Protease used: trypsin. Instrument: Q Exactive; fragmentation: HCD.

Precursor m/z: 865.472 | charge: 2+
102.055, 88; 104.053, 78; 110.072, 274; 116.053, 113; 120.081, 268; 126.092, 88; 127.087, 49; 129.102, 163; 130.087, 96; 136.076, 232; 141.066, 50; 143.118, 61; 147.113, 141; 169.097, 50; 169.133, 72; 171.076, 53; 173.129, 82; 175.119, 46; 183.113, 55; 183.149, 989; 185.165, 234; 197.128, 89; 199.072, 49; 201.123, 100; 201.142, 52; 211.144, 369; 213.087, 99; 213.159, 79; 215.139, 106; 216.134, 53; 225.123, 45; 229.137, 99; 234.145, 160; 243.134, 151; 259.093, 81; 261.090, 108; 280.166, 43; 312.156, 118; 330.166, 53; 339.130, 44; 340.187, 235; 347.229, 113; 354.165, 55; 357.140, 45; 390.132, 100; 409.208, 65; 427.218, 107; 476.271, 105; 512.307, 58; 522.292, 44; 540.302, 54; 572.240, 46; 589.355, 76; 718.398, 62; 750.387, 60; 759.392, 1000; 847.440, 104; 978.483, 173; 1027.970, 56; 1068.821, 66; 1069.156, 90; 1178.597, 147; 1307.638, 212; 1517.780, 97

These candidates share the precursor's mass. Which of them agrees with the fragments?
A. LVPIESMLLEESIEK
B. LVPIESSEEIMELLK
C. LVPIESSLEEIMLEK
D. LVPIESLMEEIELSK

Answer D: LVPIESLMEEIELSK. Ion matches (b and y): 8 for A, 6 for B, 6 for C and 13 for D.

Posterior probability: 0.99
Annotation:
* 147.113 = y1
* 234.145 = y2
* 347.229 = y3
* 476.271 = y4
* 589.355 = y5
* 718.398 = y6
* 847.440 = y7
* 978.483 = y8
* 1178.597 = y10
* 1307.638 = y11
* 1517.780 = y13
* 759.392 = y13++
* 213.159 = b2
* 129.102 = y1-H2O
* 130.087 = y1-NH3
* 216.134 = y2-H2O
* 750.387 = y13-H2O++
* 185.165 = a2
* 312.156 = internal IES-H2O
* 330.166 = internal IES
* 340.187 = internal PIE
* 390.132 = internal MEE
* 427.218 = internal PIES
* 540.302 = internal PIESL
* 102.055 = imm E
* 104.053 = imm M